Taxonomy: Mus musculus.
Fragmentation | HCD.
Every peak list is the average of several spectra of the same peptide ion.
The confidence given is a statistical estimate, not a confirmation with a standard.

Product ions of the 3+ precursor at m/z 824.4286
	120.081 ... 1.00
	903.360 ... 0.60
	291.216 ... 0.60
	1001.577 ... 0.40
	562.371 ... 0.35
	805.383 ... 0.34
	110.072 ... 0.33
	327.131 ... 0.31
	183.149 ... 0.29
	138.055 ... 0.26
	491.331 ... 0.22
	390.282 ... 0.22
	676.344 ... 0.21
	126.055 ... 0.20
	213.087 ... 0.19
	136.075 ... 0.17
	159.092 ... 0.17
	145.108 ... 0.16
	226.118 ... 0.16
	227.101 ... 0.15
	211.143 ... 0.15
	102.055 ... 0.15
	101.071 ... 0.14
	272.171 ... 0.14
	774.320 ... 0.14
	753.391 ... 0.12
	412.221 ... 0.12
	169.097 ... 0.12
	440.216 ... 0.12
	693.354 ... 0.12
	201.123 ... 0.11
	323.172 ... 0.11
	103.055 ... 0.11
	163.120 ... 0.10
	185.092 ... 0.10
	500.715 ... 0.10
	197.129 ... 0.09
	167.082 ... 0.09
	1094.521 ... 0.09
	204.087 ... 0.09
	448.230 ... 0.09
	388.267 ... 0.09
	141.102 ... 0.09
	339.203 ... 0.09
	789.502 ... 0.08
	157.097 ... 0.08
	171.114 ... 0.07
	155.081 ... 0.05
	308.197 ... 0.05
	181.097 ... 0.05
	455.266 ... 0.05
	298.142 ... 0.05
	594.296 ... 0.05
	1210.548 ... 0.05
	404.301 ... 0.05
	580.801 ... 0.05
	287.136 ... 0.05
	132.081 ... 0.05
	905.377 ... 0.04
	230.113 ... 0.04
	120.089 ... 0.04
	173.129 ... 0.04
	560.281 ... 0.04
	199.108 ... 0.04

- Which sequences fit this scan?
  [iTRAQ4plex]-SFS[Phospho]LDEPPLFIPDNIATVK[iTRAQ4plex] [85%]; or [iTRAQ4plex]-S[Phospho]FSLDEPPLFIPDNIATVK[iTRAQ4plex] [15%]
The site of the modification is ambiguous.

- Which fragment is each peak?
  102.055 immonium E, 120.081 immonium F, 145.108 cleaved tag, 173.129 internal-TV-CO, 183.149 internal-PL-CO, 185.092 internal-PD-CO, 199.108 internal-EP-CO, 201.123 internal-TV, 211.143 internal-PL, 213.087 internal-PD, 227.101 internal-EP, 291.216 y1, 308.197 internal-PPL, 327.131 internal-PDN, 390.282 y2, 440.216 internal-IPDN, 448.230 b3-H3PO4, 455.266 internal-PPLF, 491.331 y3, 562.371 y4, 676.344 b5-H3PO4, 774.320 b5, 789.502 y6, 805.383 b6-H3PO4, 903.360 b6, 1001.577 y8, 1210.548 b9